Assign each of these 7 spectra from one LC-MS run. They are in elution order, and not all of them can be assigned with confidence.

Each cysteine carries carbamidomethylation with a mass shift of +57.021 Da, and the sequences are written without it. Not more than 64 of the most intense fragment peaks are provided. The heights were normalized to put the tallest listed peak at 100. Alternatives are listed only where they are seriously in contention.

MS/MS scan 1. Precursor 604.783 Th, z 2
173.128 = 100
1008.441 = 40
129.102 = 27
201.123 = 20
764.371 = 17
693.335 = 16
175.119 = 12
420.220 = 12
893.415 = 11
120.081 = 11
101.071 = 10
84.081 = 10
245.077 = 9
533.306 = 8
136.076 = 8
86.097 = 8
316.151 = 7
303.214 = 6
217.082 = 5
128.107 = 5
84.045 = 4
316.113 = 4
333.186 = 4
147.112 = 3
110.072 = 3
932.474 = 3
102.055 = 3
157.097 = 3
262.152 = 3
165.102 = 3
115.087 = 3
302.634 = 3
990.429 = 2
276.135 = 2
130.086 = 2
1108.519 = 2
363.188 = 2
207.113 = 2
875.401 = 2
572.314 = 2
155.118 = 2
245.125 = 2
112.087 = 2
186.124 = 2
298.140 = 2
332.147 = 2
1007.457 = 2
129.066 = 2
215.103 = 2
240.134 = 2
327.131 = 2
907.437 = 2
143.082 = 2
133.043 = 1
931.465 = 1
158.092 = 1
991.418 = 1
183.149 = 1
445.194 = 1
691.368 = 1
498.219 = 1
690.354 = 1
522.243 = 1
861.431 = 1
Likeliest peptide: TVDEACLSASR, probability 99%
PTMs: only the fixed ones
Elemental formula: C47H81N15O20S
Organism: Echinococcus multilocularis
Annotated peaks:
173.128 = 100 a2
1008.441 = 40 y9
129.102 = 27 ?
201.123 = 20 b2
764.371 = 17 y7
693.335 = 16 y6
175.119 = 12 y1
420.220 = 12 y4
893.415 = 11 y8
120.081 = 11 ?
101.071 = 10 ?
84.081 = 10 ?
245.077 = 9 internal-DE
533.306 = 8 y5
136.076 = 8 ?
86.097 = 8 Imm-L/I
316.151 = 7 b3
303.214 = 6 ?
217.082 = 5 internal-DE-CO
128.107 = 5 ?
84.045 = 4 Imm-E-H2O
316.113 = 4 internal-DEA
333.186 = 4 y3
147.112 = 3 ?
110.072 = 3 ?
932.474 = 3 ?
102.055 = 3 Imm-E
157.097 = 3 ?
262.152 = 3 y2
165.102 = 3 ?
115.087 = 3 ?
302.634 = 3 ?
990.429 = 2 y9-H2O
276.135 = 2 ?
130.086 = 2 ?
1108.519 = 2 ?
363.188 = 2 ?
207.113 = 2 ?
875.401 = 2 y8-H2O
572.314 = 2 ?
155.118 = 2 ?
245.125 = 2 y2-NH3
112.087 = 2 Imm-R-NH3
186.124 = 2 ?
298.140 = 2 b3-H2O
332.147 = 2 ?
1007.457 = 2 ?
129.066 = 2 ?
215.103 = 2 internal-VD
240.134 = 2 ?
327.131 = 2 ?
907.437 = 2 ?
143.082 = 2 ?
133.043 = 1 Imm-C(cam)
931.465 = 1 ?
158.092 = 1 y1-NH3
991.418 = 1 y9-NH3
183.149 = 1 ?
445.194 = 1 b4
691.368 = 1 ?
498.219 = 1 b5-H2O
690.354 = 1 ?
522.243 = 1 ?
861.431 = 1 ?

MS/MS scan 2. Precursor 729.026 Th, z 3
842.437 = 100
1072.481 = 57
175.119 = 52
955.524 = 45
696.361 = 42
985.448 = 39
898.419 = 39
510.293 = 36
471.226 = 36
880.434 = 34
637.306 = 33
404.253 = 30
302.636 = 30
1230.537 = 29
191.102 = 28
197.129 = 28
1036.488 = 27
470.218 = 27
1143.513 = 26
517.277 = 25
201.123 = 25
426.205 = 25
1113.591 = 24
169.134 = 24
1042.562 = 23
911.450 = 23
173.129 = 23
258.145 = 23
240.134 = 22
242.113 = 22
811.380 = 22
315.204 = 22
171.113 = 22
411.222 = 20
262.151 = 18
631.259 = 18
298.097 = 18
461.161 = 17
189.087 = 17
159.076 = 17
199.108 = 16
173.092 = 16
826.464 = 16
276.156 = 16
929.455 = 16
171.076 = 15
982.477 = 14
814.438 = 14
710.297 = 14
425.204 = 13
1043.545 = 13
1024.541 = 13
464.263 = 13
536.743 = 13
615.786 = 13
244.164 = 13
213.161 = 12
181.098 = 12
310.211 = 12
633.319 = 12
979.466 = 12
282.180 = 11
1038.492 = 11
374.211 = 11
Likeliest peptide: ISQLRDEISASSSDYEKEK, probability 99%
PTMs: none
Elemental formula: C91H149N25O37
Organism: Echinococcus multilocularis
Annotated peaks:
842.437 = 100 b7
1072.481 = 57 y9
175.119 = 52 ?
955.524 = 45 b8
696.361 = 42 y5
985.448 = 39 y8
898.419 = 39 y7
510.293 = 36 ?
471.226 = 36 ?
880.434 = 34 ?
637.306 = 33 ?
404.253 = 30 y3
302.636 = 30 ?
1230.537 = 29 y11
191.102 = 28 ?
197.129 = 28 ?
1036.488 = 27 y18 2+
470.218 = 27 ?
1143.513 = 26 y10
517.277 = 25 ?
201.123 = 25 b2
426.205 = 25 ?
1113.591 = 24 b10
169.134 = 24 ?
1042.562 = 23 b9
911.450 = 23 ?
173.129 = 23 a2
258.145 = 23 y2-H2O
240.134 = 22 ?
242.113 = 22 ?
811.380 = 22 y6
315.204 = 22 ?
171.113 = 22 ?
411.222 = 20 ?
262.151 = 18 ?
631.259 = 18 ?
298.097 = 18 ?
461.161 = 17 ?
189.087 = 17 ?
159.076 = 17 internal-SA
199.108 = 16 ?
173.092 = 16 ?
826.464 = 16 ?
276.156 = 16 y2
929.455 = 16 ?
171.076 = 15 ?
982.477 = 14 ?
814.438 = 14 a7
710.297 = 14 ?
425.204 = 13 ?
1043.545 = 13 ?
1024.541 = 13 b9-H2O
464.263 = 13 ?
536.743 = 13 y9 2+
615.786 = 13 y11 2+
244.164 = 13 ?
213.161 = 12 ?
181.098 = 12 ?
310.211 = 12 ?
633.319 = 12 ?
979.466 = 12 ?
282.180 = 11 ?
1038.492 = 11 ?
374.211 = 11 ?

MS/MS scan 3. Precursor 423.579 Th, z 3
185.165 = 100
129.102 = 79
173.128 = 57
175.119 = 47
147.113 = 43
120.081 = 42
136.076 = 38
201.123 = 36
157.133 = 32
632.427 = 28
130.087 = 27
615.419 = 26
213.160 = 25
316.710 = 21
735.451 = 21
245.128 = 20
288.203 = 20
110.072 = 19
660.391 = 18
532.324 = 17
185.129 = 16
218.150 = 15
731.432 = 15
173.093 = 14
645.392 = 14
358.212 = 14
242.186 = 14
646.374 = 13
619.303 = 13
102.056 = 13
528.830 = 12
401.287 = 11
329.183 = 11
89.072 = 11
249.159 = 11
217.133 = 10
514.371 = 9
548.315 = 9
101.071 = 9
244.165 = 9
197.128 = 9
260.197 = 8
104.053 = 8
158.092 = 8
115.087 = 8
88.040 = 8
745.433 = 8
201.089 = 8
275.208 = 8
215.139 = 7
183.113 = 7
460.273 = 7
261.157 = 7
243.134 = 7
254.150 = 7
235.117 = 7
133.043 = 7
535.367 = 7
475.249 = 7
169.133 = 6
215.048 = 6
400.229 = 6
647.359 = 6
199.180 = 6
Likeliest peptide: KPVLNLEDVNK, probability 90%
PTMs: none
Elemental formula: C56H97N15O18
Organism: Echinococcus multilocularis
Annotated peaks:
185.165 = 100 ?
129.102 = 79 y1-H2O
173.128 = 57 ?
175.119 = 47 ?
147.113 = 43 y1
120.081 = 42 ?
136.076 = 38 ?
201.123 = 36 ?
157.133 = 32 ?
632.427 = 28 ?
130.087 = 27 y1-NH3
615.419 = 26 ?
213.160 = 25 ?
316.710 = 21 ?
735.451 = 21 ?
245.128 = 20 ?
288.203 = 20 ?
110.072 = 19 ?
660.391 = 18 ?
532.324 = 17 ?
185.129 = 16 ?
218.150 = 15 ?
731.432 = 15 ?
173.093 = 14 ?
645.392 = 14 ?
358.212 = 14 ?
242.186 = 14 ?
646.374 = 13 ?
619.303 = 13 ?
102.056 = 13 Imm-E
528.830 = 12 ?
401.287 = 11 ?
329.183 = 11 ?
89.072 = 11 ?
249.159 = 11 ?
217.133 = 10 ?
514.371 = 9 ?
548.315 = 9 ?
101.071 = 9 ?
244.165 = 9 ?
197.128 = 9 ?
260.197 = 8 ?
104.053 = 8 ?
158.092 = 8 ?
115.087 = 8 ?
88.040 = 8 Imm-D
745.433 = 8 ?
201.089 = 8 ?
275.208 = 8 ?
215.139 = 7 ?
183.113 = 7 ?
460.273 = 7 ?
261.157 = 7 y2
243.134 = 7 ?
254.150 = 7 ?
235.117 = 7 ?
133.043 = 7 ?
535.367 = 7 ?
475.249 = 7 y4
169.133 = 6 ?
215.048 = 6 ?
400.229 = 6 ?
647.359 = 6 ?
199.180 = 6 ?

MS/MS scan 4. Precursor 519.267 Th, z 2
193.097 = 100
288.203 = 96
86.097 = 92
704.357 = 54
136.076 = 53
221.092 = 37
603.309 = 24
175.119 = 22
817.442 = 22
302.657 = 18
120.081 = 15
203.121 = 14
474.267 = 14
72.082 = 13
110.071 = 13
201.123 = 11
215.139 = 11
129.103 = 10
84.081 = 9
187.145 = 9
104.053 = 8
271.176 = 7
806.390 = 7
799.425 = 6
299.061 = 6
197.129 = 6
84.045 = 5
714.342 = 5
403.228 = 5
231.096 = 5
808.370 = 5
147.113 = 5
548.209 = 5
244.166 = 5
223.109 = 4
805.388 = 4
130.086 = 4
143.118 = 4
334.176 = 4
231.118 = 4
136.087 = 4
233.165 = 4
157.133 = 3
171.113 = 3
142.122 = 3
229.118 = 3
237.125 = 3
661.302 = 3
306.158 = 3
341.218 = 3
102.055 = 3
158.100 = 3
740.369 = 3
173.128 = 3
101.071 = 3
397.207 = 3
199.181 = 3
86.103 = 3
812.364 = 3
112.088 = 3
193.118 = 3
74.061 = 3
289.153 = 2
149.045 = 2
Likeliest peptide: GYLTEADLR, probability 99%
PTMs: none
Elemental formula: C45H72N12O16
Organism: Echinococcus multilocularis
Annotated peaks:
193.097 = 100 a2
288.203 = 96 y2
86.097 = 92 Imm-L/I
704.357 = 54 y6
136.076 = 53 Imm-Y
221.092 = 37 b2
603.309 = 24 y5
175.119 = 22 y1
817.442 = 22 y7
302.657 = 18 ?
120.081 = 15 ?
203.121 = 14 ?
474.267 = 14 y4
72.082 = 13 ?
110.071 = 13 ?
201.123 = 11 internal-DL-CO
215.139 = 11 internal-LT
129.103 = 10 ?
84.081 = 9 ?
187.145 = 9 internal-LT-CO
104.053 = 8 ?
271.176 = 7 y2-NH3
806.390 = 7 ?
799.425 = 6 y7-H2O
299.061 = 6 ?
197.129 = 6 internal-LT-H2O
84.045 = 5 Imm-E-H2O
714.342 = 5 ?
403.228 = 5 y3
231.096 = 5 internal-TE
808.370 = 5 ?
147.113 = 5 ?
548.209 = 5 ?
244.166 = 5 ?
223.109 = 4 ?
805.388 = 4 ?
130.086 = 4 ?
143.118 = 4 ?
334.176 = 4 b3
231.118 = 4 ?
136.087 = 4 ?
233.165 = 4 ?
157.133 = 3 ?
171.113 = 3 ?
142.122 = 3 ?
229.118 = 3 internal-DL
237.125 = 3 ?
661.302 = 3 ?
306.158 = 3 ?
341.218 = 3 ?
102.055 = 3 Imm-E
158.100 = 3 ?
740.369 = 3 ?
173.128 = 3 ?
101.071 = 3 ?
397.207 = 3 ?
199.181 = 3 ?
86.103 = 3 ?
812.364 = 3 ?
112.088 = 3 Imm-R-NH3
193.118 = 3 ?
74.061 = 3 Imm-T
289.153 = 2 ?
149.045 = 2 ?

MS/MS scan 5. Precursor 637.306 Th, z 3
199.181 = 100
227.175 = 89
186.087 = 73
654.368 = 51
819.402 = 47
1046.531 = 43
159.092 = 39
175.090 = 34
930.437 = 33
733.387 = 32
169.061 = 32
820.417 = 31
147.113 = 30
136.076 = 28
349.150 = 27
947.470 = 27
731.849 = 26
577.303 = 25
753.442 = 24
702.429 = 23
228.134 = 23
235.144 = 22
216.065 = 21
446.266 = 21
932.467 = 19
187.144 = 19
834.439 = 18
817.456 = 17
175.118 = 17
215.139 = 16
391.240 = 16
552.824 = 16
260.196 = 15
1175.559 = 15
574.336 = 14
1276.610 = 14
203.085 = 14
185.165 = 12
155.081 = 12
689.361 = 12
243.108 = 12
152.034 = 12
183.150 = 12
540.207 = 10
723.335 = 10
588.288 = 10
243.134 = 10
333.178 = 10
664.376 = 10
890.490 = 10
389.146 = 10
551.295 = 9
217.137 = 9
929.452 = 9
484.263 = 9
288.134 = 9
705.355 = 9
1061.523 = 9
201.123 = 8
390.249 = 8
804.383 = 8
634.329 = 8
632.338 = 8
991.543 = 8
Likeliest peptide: none found
Several fragments fit a peptide of similar m/z: LLVQNQGEMLK, 2+, precursor 636.85. Ions: y1 147.113, b2 227.175, y2 260.196, y3 391.240, y5 577.303, y6 705.355, y7 819.402, y9 1046.531

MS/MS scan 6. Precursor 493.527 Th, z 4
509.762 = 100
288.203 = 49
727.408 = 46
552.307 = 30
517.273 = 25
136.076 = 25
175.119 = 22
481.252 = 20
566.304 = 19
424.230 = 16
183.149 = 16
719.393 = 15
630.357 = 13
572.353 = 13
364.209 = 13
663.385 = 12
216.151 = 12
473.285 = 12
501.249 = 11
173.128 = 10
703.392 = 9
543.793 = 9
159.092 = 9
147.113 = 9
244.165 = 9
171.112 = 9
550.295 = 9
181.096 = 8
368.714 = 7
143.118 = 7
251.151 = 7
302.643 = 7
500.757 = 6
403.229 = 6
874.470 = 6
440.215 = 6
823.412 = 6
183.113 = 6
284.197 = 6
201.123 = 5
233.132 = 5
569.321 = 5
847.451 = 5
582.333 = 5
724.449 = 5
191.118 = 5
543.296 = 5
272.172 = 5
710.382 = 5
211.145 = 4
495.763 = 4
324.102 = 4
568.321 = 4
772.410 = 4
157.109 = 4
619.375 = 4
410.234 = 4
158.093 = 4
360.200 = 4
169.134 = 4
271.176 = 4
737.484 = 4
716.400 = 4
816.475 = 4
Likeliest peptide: RPLTGGHQNGIIPINDLR, probability 99%
PTMs: none
Elemental formula: C85H143N29O25
Organism: Echinococcus multilocularis
Annotated peaks:
509.762 = 100 b10 2+
288.203 = 49 y2
727.408 = 46 y6
552.307 = 30 ?
517.273 = 25 y4
136.076 = 25 ?
175.119 = 22 y1
481.252 = 20 b9 2+
566.304 = 19 b11 2+
424.230 = 16 b8 2+
183.149 = 16 internal-PL-CO
719.393 = 15 b7
630.357 = 13 y5
572.353 = 13 ?
364.209 = 13 y6 2+
663.385 = 12 ?
216.151 = 12 ?
473.285 = 12 ?
501.249 = 11 b10-NH3 2+
173.128 = 10 ?
703.392 = 9 ?
543.793 = 9 ?
159.092 = 9 ?
147.113 = 9 ?
244.165 = 9 ?
171.112 = 9 internal-GI
550.295 = 9 ?
181.096 = 8 ?
368.714 = 7 ?
143.118 = 7 internal-GI-CO
251.151 = 7 ?
302.643 = 7 ?
500.757 = 6 b10-H2O 2+
403.229 = 6 y3
874.470 = 6 ?
440.215 = 6 internal-PIND
823.412 = 6 ?
183.113 = 6 ?
284.197 = 6 internal-GII
201.123 = 5 ?
233.132 = 5 ?
569.321 = 5 ?
847.451 = 5 b8
582.333 = 5 b6
724.449 = 5 ?
191.118 = 5 ?
543.296 = 5 ?
272.172 = 5 ?
710.382 = 5 y6-NH3
211.145 = 4 internal-PL
495.763 = 4 ?
324.102 = 4 ?
568.321 = 4 ?
772.410 = 4 ?
157.109 = 4 y1-H2O
619.375 = 4 ?
410.234 = 4 ?
158.093 = 4 y1-NH3
360.200 = 4 b7 2+
169.134 = 4 ?
271.176 = 4 y2-NH3
737.484 = 4 ?
716.400 = 4 ?
816.475 = 4 ?

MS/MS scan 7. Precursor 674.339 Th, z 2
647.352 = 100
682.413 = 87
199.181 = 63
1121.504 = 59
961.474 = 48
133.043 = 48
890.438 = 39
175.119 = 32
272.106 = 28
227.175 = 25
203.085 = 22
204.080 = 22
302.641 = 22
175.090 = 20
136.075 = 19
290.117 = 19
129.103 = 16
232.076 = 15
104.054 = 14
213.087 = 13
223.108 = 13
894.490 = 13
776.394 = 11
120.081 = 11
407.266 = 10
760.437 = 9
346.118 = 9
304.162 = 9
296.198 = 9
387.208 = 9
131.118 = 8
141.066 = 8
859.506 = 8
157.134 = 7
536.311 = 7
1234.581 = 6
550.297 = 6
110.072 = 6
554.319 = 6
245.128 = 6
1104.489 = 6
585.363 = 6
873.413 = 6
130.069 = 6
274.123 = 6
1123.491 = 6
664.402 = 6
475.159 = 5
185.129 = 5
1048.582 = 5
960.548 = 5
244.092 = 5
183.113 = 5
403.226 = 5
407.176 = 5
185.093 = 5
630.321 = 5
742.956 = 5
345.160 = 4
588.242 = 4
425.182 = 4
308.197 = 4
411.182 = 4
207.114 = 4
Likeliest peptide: ILCANEPFVER, probability 99%
PTMs: only the fixed ones
Elemental formula: C59H94N16O18S
Organism: Echinococcus multilocularis
Annotated peaks:
647.352 = 100 y5
682.413 = 87 ?
199.181 = 63 a2
1121.504 = 59 y9
961.474 = 48 y8
133.043 = 48 Imm-C(cam)
890.438 = 39 y7
175.119 = 32 y1
272.106 = 28 ?
227.175 = 25 b2
203.085 = 22 ?
204.080 = 22 internal-CA-CO
302.641 = 22 ?
175.090 = 20 ?
136.075 = 19 ?
290.117 = 19 ?
129.103 = 16 ?
232.076 = 15 internal-CA
104.054 = 14 ?
213.087 = 13 ?
223.108 = 13 ?
894.490 = 13 ?
776.394 = 11 y6
120.081 = 11 Imm-F
407.266 = 10 ?
760.437 = 9 ?
346.118 = 9 internal-CAN
304.162 = 9 y2
296.198 = 9 ?
387.208 = 9 b3
131.118 = 8 ?
141.066 = 8 ?
859.506 = 8 ?
157.134 = 7 ?
536.311 = 7 ?
1234.581 = 6 y10
550.297 = 6 y4
110.072 = 6 ?
554.319 = 6 ?
245.128 = 6 internal-PF
1104.489 = 6 ?
585.363 = 6 ?
873.413 = 6 y7-NH3
130.069 = 6 ?
274.123 = 6 internal-LC
1123.491 = 6 ?
664.402 = 6 ?
475.159 = 5 internal-CANE
185.129 = 5 ?
1048.582 = 5 ?
960.548 = 5 ?
244.092 = 5 internal-NE
183.113 = 5 ?
403.226 = 5 y3
407.176 = 5 ?
185.093 = 5 ?
630.321 = 5 y5-NH3
742.956 = 5 ?
345.160 = 4 internal-LCA
588.242 = 4 ?
425.182 = 4 ?
308.197 = 4 ?
411.182 = 4 ?
207.114 = 4 ?
Likely also present: MASYPDPPLVEK, 2+, precursor 673.84. Ions: b2 203.085, b3 290.117, y5 585.363, y6 682.413, y8 894.490

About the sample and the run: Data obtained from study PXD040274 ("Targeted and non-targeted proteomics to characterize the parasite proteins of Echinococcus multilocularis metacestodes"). Sample from Echinococcus multilocularis. Vesicle tissue lysed in 8 M urea, reduced, alkylated, short SDS-PAGE, lane cut into five slices, in-gel trypsin digestion; nanoLC C18 40-min gradient on Q Exactive, data-dependent top-10 label-free acquisition. Experimental condition: material: metacestode vesicle tissue; method: nanoLC C18, Q Exactive, data-dependent label-free. Cleaved with trypsin. How were the ions fragmented? By HCD.